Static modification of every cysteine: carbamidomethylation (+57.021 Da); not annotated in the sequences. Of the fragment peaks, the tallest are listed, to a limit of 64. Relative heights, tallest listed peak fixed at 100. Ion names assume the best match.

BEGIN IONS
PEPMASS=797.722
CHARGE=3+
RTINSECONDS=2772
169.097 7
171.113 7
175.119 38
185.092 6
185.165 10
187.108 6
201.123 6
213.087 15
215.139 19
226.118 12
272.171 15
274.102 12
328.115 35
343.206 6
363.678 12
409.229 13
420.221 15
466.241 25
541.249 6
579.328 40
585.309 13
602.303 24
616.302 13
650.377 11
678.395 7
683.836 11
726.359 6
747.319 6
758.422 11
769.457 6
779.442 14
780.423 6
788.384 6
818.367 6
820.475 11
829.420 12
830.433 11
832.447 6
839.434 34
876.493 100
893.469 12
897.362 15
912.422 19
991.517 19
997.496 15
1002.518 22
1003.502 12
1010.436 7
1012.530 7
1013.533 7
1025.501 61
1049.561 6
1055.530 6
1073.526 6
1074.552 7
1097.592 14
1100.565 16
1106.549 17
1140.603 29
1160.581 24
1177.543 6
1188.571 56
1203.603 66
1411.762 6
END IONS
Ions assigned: 175.119 y1 +R, 466.241 y4 +GAY, 579.328 y5 +I, 678.395 y6 +V, 779.442 y7 +T, 876.493 y8 +P, 991.517 y9 +D, 1106.549 y10 +D, 1203.603 y11 +P, 602.303 y11(2+), 683.836 y12(2+) +Y, 997.496 y18(2+), 912.422 b10, 1025.501 b11 +L, 1188.571 b12 +Y, 169.097 internal-AP, 171.113 internal-IG, 185.092 internal-PD-28, 201.123 internal-TV, 213.087 internal-PD, 226.118 internal-APG, 328.115 internal-PDD
Peptide call: DAPGGTRGEALYPDDPTVIGAYR
Confidence: 99%
Runners-up: n/a
Monoisotopic mass: 2390.1503 Da
Bonds covered: 12 of 22
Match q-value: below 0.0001
Measured neutral mass: 2390.144 Da
Order not fixed by the main ion series: D1-G5, T6-A10, G20-Y22

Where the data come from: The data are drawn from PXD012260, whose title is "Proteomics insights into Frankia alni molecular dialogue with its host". Organism(s): Frankia alni ACN14a. Proteins briefly run into SDS-PAGE, excised as a single band, trypsin-digested; peptides analysed by nanoLC-MS/MS on a Q Exactive HF. Sample details: strain: ACN14a. Proteolysis: trypsin.